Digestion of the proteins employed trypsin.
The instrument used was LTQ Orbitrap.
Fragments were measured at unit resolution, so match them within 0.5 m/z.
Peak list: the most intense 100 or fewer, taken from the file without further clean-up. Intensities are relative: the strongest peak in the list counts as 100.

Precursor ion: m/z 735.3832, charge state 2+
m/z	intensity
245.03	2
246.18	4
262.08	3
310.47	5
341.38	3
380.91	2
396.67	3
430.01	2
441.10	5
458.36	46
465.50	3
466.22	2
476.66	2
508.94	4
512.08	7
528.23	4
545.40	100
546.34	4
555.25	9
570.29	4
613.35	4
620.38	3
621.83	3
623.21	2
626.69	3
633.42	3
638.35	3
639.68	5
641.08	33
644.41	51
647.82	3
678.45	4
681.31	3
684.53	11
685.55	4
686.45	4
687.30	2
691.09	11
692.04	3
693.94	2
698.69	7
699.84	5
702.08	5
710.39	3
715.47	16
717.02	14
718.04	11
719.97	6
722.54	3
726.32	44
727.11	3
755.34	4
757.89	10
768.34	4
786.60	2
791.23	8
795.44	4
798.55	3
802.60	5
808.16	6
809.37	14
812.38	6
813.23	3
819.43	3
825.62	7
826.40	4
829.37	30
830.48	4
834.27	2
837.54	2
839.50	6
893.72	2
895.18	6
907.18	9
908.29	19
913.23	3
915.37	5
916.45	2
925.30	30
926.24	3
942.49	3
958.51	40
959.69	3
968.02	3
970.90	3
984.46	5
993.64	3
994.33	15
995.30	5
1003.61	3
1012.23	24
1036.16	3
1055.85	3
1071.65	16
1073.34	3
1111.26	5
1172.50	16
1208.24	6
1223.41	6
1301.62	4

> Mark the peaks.
y2 = 262.08 | y4 = 458.36 | y5 = 545.40 | y6 = 644.41 | y7 = 715.47 | y8 = 829.37 | y9 = 958.51 | y10 = 1071.65 | y11 = 1172.50 | y12 = 1301.62 | b6 = 641.08 | b7 = 755.34 | b9 = 925.30 | b10 = 1012.23 | y13-H2O 2+ = 691.09 | b8-NH3 = 809.37 | b9-NH3 = 908.29 | b10-H2O = 994.33 | a6 = 613.35 | precursor-H2O 2+ = 726.32 | y5 isotope = 546.34 | y8 isotope = 830.48 | b9 isotope = 926.24 | y9 isotope = 959.69 | b10-H2O isotope = 995.30

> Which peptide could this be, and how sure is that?
APETLENAVSPVSR [99%]

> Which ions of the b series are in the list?
b6, b7, b9 and b10.

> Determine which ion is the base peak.
The peak at m/z 545.40 is assigned to y5, which represents the last 5 residues (SPVSR), charge 1+.

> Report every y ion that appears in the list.
y2, y4, y5, y6, y7, y8, y9, y10, y11 and y12.